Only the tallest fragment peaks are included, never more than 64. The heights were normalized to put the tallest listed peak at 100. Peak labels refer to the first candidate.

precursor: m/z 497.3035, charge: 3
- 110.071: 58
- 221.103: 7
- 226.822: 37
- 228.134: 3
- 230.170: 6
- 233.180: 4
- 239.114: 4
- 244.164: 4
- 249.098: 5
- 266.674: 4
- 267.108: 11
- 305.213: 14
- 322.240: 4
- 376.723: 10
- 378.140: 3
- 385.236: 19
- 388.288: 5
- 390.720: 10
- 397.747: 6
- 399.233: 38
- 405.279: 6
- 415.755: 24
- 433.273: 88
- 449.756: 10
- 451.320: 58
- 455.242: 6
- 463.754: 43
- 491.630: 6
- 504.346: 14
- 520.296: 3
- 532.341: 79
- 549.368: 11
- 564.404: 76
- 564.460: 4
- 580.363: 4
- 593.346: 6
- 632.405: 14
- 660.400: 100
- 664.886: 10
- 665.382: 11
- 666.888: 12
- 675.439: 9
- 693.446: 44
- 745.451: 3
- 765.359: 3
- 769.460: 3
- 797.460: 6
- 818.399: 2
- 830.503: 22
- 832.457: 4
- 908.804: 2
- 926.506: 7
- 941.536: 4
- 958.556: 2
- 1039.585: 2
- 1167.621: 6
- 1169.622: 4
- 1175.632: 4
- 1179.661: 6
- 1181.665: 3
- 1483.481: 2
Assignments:
110.071	imm. H
228.134	internal-VQ
239.114	internal-HE-CO
249.098	internal-HE-H2O
267.108	internal-HE
305.213	intact tag
390.720	b4-NH3^2
399.233	b4^2
405.279	a1
415.755	y4^2
433.273	b1
451.320	y1
455.242	b5-NH3^2
463.754	b5^2
491.630	parent-NH3^3
504.346	a2
520.296	b6^2
532.341	b2
564.404	y2
632.405	a3
660.400	b3
675.439	y3-H2O
693.446	y3
745.451	parent^2
769.460	a4
797.460	b4
830.503	y4
926.506	b5
941.536	y5-NH3
958.556	y5
1039.585	b6
Top candidate: [+304.2071]-QVQHELK[+304.2071]
Confidence: confident
Modifications: a TMTpro tag on the N-terminus and a TMTpro tag on K7
Formula: C54[13C]14H114N14[15N]4O18
Share of listed intensity explained: 78%
Bond coverage: 6 of 6
Measured neutral mass: 1488.889 Da

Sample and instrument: The proteins were cleaved with trypsin. Source instrument: Orbitrap Fusion Lumos.